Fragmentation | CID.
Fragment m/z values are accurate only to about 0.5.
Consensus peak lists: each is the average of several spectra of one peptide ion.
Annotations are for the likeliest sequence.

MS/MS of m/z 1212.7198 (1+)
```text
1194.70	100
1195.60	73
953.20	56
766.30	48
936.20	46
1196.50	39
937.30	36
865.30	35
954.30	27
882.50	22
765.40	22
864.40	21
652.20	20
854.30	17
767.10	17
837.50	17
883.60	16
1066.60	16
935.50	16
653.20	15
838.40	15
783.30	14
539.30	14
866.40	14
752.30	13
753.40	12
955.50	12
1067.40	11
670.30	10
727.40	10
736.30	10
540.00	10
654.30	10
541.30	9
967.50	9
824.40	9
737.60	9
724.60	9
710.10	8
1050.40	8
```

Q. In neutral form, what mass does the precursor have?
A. Result 1211.713 Da; calc: (m/z − 1.00728) × 1.

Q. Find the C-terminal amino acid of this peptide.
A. Residue: lysine (K).

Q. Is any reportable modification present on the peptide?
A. None.

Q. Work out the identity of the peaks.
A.
- 539.30: b5-H2O
- 652.20: b6-H2O
- 670.30: b6
- 727.40: y7
- 765.40: b7-H2O
- 766.30: b7-NH3
- 783.30: b7
- 864.40: b8-H2O
- 882.50: b8
- 883.60: b8 13C
- 935.50: b9-H2O
- 1066.60: b10
- 1067.40: b10 13C
- 1194.70: precursor-H2O

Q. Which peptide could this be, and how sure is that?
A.
  ENLEALLVALK 99%

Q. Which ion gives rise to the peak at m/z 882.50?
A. The peak at m/z 882.50 is b8: the first 8 residues (ENLEALLV), charge 1+.

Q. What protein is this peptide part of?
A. Large ribosomal subunit protein uL1 (rplA, P0A7L0), residues 187 to 197.